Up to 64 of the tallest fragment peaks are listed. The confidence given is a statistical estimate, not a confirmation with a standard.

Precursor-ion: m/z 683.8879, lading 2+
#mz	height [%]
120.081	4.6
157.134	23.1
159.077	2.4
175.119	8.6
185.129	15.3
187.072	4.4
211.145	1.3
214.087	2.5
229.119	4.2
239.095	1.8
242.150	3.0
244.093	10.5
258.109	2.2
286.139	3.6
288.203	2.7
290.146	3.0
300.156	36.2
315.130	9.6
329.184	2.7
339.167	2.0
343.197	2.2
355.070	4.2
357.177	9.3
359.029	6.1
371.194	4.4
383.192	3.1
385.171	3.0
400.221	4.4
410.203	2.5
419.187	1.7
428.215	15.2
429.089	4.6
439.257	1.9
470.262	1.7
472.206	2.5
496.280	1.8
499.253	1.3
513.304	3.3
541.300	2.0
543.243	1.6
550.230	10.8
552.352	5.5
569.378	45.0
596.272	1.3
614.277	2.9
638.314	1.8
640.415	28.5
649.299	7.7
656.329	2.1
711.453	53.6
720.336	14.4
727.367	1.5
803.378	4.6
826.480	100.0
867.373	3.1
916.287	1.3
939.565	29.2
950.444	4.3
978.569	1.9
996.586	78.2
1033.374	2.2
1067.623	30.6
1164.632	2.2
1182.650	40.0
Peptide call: ALDAGLDAAPALLR - confident
Modifications: none
Matched intensity: 84%
Cleavages seen: 10 of 13
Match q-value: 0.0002
Source protein: Aminopeptidase W07G4.4 (LOC113506144, A0A7E5WVD4)
Position in protein: 49-62
Measured neutral mass: 1365.761 Da
Order not shown by the fragments: A1-L2, P10-L12
Fragment annotation: 157.134: a2 | 159.077: int. DA-CO | 175.119: y1 | 185.129: b2 | 187.072: int. DA | 229.119: int. LD | 242.150: int. AGL | 244.093: int. DAG | 258.109: int. DAA | 286.139: int. GLD | 288.203: y2 | 300.156: b3 | 343.197: a4 | 357.177: int. LDAG | 371.194: b4 | 400.221: a5 | 410.203: b5-H2O | 428.215: b5 | 513.304: a6 | 541.300: b6 | 552.352: y5-NH3 | 569.378: y5 | 638.314: b7-H2O | 640.415: y6 | 656.329: b7 | 711.453: y7 | 727.367: b8 | 826.480: y8 | 939.565: y9 | 978.569: y10-H2O | 996.586: y10 | 1067.623: y11 | 1164.632: y12-H2O | 1182.650: y12

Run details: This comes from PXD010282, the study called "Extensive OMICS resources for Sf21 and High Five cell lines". Species in the dataset: Spodoptera frugiperda and Trichoplusia ni. Sample conditions: strain: High Five; material: cells; extract: tryptic peptides, high pH reversed-phase prefractionated; method: MaxQuant Andromeda peak list, HCD FTMS. Protein cleavage by trypsin. Fragment peaks have been charge-reduced to 1+ wherever their charge could be determined.